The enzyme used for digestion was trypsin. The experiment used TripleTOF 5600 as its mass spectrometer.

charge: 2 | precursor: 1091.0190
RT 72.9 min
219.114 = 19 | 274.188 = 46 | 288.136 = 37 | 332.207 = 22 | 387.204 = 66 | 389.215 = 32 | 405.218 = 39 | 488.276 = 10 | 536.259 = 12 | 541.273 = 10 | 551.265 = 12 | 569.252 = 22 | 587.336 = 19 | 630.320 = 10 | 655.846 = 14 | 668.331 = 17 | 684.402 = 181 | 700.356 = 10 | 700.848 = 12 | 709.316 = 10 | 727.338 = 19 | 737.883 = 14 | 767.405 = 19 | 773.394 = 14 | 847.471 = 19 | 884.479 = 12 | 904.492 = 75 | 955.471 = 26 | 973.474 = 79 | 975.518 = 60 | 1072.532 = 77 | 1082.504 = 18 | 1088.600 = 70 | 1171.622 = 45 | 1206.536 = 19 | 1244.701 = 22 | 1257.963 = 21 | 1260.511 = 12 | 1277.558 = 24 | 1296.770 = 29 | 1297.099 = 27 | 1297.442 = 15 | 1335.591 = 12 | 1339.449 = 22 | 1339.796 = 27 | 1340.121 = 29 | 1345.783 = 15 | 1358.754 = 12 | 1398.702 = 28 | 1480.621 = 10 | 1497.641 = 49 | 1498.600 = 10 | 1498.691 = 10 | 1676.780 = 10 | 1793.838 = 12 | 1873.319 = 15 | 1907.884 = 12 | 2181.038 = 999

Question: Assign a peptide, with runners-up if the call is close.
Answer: GLEDM(+15.99)M(+15.99)NNGVLAGYPVVDVR
Certainty: very strong

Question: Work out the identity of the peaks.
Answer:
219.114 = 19 [n/a] | 274.188 = 46 [y_2] | 288.136 = 37 [n/a] | 332.207 = 22 [n/a] | 387.204 = 66 [n/a] | 389.215 = 32 [y_3] | 405.218 = 39 [int(LAGY)] | 488.276 = 10 [y_4] | 536.259 = 12 [n/a] | 541.273 = 10 [n/a] | 551.265 = 12 [n/a] | 569.252 = 22 [n/a] | 587.336 = 19 [n/a] | 630.320 = 10 [n/a] | 655.846 = 14 [n/a] | 668.331 = 17 [n/a] | 684.402 = 181 [y_6] | 700.356 = 10 [n/a] | 700.848 = 12 [n/a] | 709.316 = 10 [n/a] | 727.338 = 19 [n/a] | 737.883 = 14 [n/a] | 767.405 = 19 [n/a] | 773.394 = 14 [n/a] | 847.471 = 19 [y_7] | 884.479 = 12 [n/a] | 904.492 = 75 [y_8] | 955.471 = 26 [n/a] | 973.474 = 79 [n/a] | 975.518 = 60 [y_9] | 1072.532 = 77 [n/a] | 1082.504 = 18 [precursor-NH3(2+)] | 1088.600 = 70 [y_10] | 1171.622 = 45 [n/a] | 1206.536 = 19 [b_11] | 1244.701 = 22 [y_12] | 1257.963 = 21 [n/a] | 1260.511 = 12 [b_12-NH3] | 1277.558 = 24 [b_12] | 1296.770 = 29 [n/a] | 1297.099 = 27 [n/a] | 1297.442 = 15 [n/a] | 1335.591 = 12 [n/a] | 1339.449 = 22 [n/a] | 1339.796 = 27 [n/a] | 1340.121 = 29 [n/a] | 1345.783 = 15 [n/a] | 1358.754 = 12 [y_13] | 1398.702 = 28 [n/a] | 1480.621 = 10 [b_14-NH3] | 1497.641 = 49 [b_14] | 1498.600 = 10 [n/a] | 1498.691 = 10 [n/a] | 1676.780 = 10 [n/a] | 1793.838 = 12 [n/a] | 1873.319 = 15 [n/a] | 1907.884 = 12 [b_18] | 2181.038 = 999 [precursor]

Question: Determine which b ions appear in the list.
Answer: b11, b12, b14 and b18.